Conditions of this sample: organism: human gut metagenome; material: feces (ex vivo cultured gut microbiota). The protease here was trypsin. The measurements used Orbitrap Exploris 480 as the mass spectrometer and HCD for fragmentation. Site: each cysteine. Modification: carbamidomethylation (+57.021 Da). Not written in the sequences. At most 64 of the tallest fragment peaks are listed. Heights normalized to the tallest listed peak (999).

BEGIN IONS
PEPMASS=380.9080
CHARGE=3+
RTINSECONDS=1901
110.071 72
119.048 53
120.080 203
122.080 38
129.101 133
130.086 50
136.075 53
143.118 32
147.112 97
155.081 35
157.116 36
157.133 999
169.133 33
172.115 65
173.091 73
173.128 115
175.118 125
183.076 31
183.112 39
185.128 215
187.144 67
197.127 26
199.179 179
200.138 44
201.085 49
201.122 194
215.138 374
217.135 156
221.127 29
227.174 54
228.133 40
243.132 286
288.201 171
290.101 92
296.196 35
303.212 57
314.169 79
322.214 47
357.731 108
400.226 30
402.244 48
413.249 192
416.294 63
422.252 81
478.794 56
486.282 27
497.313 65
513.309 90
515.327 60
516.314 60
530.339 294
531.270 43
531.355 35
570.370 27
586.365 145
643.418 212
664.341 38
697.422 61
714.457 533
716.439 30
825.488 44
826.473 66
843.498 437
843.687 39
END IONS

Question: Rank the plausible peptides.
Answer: {"ALIEALNLRK": 0.99}

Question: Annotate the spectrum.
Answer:
129.101 y1-H2O
130.086 y1-NH3
147.112 y1
157.133 a2
173.091 internal EA-CO
183.076 internal EA-H2O
185.128 b2
199.179 internal LI-CO
200.138 y3-NH3++
201.085 internal EA
215.138 internal IE-CO
227.174 internal LI
228.133 internal LN
243.132 internal IE
303.212 y2
314.169 internal IEA
322.214 y5++
357.731 y6++
413.249 y7-H2O++
416.294 y3
422.252 y7++
478.794 y8++
497.313 internal LNLR
513.309 y4-NH3
530.339 y4
643.418 y5
697.422 y6-NH3
714.457 y6
825.488 y7-H2O
826.473 y7-NH3
843.498 y7

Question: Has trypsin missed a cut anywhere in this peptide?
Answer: Cleavage was missed after R9, for a total of 1.

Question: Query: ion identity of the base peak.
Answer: You are looking at a2 at m/z 157.133, which corresponds to the first 2 residues (AL), charge 1+, minus CO.